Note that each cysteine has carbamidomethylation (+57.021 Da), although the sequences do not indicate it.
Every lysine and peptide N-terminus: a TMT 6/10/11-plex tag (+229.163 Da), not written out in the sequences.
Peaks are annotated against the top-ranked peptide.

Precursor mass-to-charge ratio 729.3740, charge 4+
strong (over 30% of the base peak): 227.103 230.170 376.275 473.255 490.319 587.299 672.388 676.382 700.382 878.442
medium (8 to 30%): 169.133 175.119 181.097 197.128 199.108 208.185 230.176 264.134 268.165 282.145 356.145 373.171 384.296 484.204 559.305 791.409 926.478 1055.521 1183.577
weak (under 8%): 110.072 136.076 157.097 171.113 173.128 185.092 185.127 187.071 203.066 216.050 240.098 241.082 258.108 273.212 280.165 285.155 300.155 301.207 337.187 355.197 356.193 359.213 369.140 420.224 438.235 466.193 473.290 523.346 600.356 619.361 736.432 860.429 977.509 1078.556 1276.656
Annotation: 376.275 [y1 +K] | 490.319 [y2 +N] | 619.361 [y3 +E] | 676.382 [y4 +G] | 791.409 [y5 +D] | 878.442 [y6 +S] | 977.509 [y7 +V] | 1078.556 [y8 +T] | 1276.656 [y10 +PT] | 301.207 [b1 +A] | 473.255 [b3 +GD] | 587.299 [b4 +N] | 700.382 [b5 +I] | 926.478 [b7 +PE] | 1055.521 [b8 +E] | 1183.577 [b9 +Q] | 473.290 [y2-NH3] | 860.429 [y6-H2O] | 273.212 [a1] | 559.305 [a4] | 672.388 [a5] | 169.133 [int. PV-CO] | 171.113 [int. VA] | 181.097 [int. TP-H2O] | 187.071 [int. GE] | 197.128 [int. PV] | 199.108 [int. TP] | 203.066 [int. SD] | 227.103 [int. PE] | 240.098 [int. EQ-H2O] | 258.108 [int. EQ] | 268.165 [int. PVA] | 282.145 [int. TPT-H2O] | 300.155 [int. TPT] | 355.197 [int. PVAS] | 356.145 [int. PEE] | 484.204 [int. PEEQ] | 230.170 [tag ion]
Match: AGDNIPEEQPVASTPTTVSDGENK (99%)
Chemical formula: C117[13C]8H202N30[15N]2O47 | Monoisotopic mass: 2913.4609 Da | Precursor mass error: +2.0 ppm | Source protein: Thioredoxin-related transmembrane protein 2 (TMX2, Q9Y320) | Residues: 270-293 | Protein's organism: Homo sapiens | Precursor neutral mass: 2913.467 Da | Order taken from the database: G2-D3, P6-E7, P10-T14, P15-T16

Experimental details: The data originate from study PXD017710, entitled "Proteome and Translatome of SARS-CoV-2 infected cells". Taxon: Homo sapiens. Conditions of this sample: run type: fraction series; material: cells; fraction: 1. Peptides were generated by digestion with trypsin. The instrument in this experiment was Q Exactive HF; ions were fragmented by HCD.